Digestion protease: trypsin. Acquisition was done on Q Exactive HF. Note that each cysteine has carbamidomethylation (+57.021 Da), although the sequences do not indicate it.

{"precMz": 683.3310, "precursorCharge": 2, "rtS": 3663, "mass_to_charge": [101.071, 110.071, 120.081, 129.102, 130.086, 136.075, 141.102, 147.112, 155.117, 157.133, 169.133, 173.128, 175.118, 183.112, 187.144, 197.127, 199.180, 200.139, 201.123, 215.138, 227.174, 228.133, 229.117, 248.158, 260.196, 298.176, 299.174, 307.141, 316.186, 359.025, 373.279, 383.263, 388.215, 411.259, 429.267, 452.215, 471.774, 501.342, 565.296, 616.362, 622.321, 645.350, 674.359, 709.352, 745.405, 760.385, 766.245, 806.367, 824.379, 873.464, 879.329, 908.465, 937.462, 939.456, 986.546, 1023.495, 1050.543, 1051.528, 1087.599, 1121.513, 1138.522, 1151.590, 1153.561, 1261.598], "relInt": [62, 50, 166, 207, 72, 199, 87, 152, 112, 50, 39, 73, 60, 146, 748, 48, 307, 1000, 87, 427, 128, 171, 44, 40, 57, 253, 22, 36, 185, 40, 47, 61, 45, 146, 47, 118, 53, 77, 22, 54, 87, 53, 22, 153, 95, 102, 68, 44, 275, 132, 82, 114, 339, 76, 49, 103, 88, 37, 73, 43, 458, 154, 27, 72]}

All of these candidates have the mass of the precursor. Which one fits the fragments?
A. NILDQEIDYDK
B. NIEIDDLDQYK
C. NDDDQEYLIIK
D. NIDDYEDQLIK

Select D (NIDDYEDQLIK).

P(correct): 99%
Peak assignments: a2 = 200.139 | y9 = 1138.522 | y1-H2O = 129.102 | imm Y = 136.075 | b2 = 228.133 | y1 = 147.112 | y7 = 908.465 | y8 = 1023.495 | y6 = 745.405 | y4 = 501.342 | y1-NH3 = 130.086 | imm Q = 101.071 | y2 = 260.196 | y5 = 616.362 | y3 = 373.279
Looks chimeric with: TLTIIDSGIGM(+15.99)TK (2+, m/z 683.37): b2 = 215.138 | y2 = 248.158 | b3 = 316.186 | b4 = 429.267 | y4 = 452.215 | y5 = 565.296 | y6 = 622.321 | y7 = 709.352 | y8 = 824.379 | y9 = 937.462 | y10 = 1050.543 | y11 = 1151.590